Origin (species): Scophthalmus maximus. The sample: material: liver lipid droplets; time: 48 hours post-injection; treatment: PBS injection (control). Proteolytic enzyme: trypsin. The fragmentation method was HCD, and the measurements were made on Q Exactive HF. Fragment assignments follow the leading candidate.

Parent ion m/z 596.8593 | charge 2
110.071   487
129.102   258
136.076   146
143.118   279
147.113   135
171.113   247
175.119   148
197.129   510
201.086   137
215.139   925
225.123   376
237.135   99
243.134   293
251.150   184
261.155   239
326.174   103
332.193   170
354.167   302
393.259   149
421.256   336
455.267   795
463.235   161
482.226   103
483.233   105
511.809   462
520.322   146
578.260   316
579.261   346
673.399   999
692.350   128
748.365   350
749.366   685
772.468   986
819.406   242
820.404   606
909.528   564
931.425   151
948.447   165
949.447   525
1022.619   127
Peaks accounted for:
| m/z | ion |
|---|---|
| 673.399 | y6 |
| 772.468 | y7 |
| 455.267 | y8++ |
| 909.528 | y8 |
| 110.071 | Imm-H |
| 511.809 | y9++ |
| 421.256 | b4 |
| 143.118 | a2 |
| 171.113 | b2 |
| 251.150 | int(LH) |
| 393.259 | a4 |
| 175.119 | y1 |
| 520.322 | b5 |
| 1022.619 | y9 |
| 237.135 | int(HV) |
Best match: AVLHVSQIVAR, probability 0.99
Modifications: none
Calculated mass: 1191.7088 Da
Error: -4.0 ppm
Backbone bonds with an ion: 5 of 10
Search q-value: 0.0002
Measured neutral mass: 1191.704 Da
Order not shown by the fragments: A1-V2, S6-A10
Likely co-fragmented peptide: ELEAGIDMANK (2+, m/z 595.79): y1 147.113, b2 243.134, y2 261.155, y3 332.193, y4 463.235, y5 578.260, y7 748.365, y8 819.406, y9 948.447